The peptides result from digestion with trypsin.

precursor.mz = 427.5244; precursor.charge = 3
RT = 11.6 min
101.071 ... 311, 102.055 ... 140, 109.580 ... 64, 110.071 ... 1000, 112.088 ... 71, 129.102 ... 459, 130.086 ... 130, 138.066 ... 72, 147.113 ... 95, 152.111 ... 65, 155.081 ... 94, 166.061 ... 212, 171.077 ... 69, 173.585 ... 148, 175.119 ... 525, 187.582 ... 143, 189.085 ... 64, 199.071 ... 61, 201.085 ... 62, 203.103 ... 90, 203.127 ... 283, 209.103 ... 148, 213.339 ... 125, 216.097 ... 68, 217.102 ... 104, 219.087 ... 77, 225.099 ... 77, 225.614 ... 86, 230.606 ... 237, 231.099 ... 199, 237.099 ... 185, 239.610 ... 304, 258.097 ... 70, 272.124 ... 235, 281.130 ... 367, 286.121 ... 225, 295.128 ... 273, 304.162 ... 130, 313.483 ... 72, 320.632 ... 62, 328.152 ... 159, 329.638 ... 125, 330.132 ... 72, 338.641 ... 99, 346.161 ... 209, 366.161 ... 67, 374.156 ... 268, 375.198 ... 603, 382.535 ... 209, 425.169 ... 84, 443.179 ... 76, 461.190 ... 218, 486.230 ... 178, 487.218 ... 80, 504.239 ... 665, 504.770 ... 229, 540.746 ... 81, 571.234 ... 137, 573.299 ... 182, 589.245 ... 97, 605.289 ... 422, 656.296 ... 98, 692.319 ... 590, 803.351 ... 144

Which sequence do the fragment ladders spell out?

Precursor at m/z 427.5244 and 3+, hence neutral mass 1279.551 Da.

y ions in order from the C-terminus, measured from water plus a proton (19.018):
y1 175.119: +156.101 = R
y2 304.162: +129.043 = E
y3 375.198: +71.036 = A
y4 504.239: +129.041 = E
y5 605.289: +101.050 = T
y6 692.319: +87.030 = S
The last y ion falls 588.24 short of MH+, which corresponds to unidentified residues

For the b series, read from the N-terminus and start from a proton (1.007):
b1 166.061: +165.054 = H with the terminal +27.99
b2 237.099: +71.038 = A
b3 374.156: +137.057 = H
b4 461.190: +87.034 = S
b5 589.245: +128.055 = Q

The match is the peptide (+27.99)-HAHSQSTEAER. Its calculated mass is 1279.554 Da.

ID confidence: highly likely
Assigned peaks: imm. Q at 101.071 | imm. E at 102.055 | imm. H at 110.071 | imm. R-NH3 at 112.088 | a1 at 138.066 | b1 at 166.061 | int ST-H2O at 171.077 | y1 at 175.119 | b3++ at 187.582 | int ST at 189.085 | int EA at 201.085 | a2 at 209.103 | int SQ at 216.097 | b2-H2O at 219.087 | int HS at 225.099 | b4++ at 231.099 | b2 at 237.099 | b5-H2O++ at 286.121 | b5++ at 295.128 | y2 at 304.162 | b6-H2O++ at 329.638 | b6-NH3++ at 330.132 | b6++ at 338.641 | a3 at 346.161 | b3 at 374.156 | y3 at 375.198 | b4-H2O at 443.179 | b4 at 461.190 | y4-H2O at 486.230 | y4-NH3 at 487.218 | y4 at 504.239 | b5-H2O at 571.234 | b5 at 589.245 | y5 at 605.289 | y6 at 692.319 | y7-NH3 at 803.351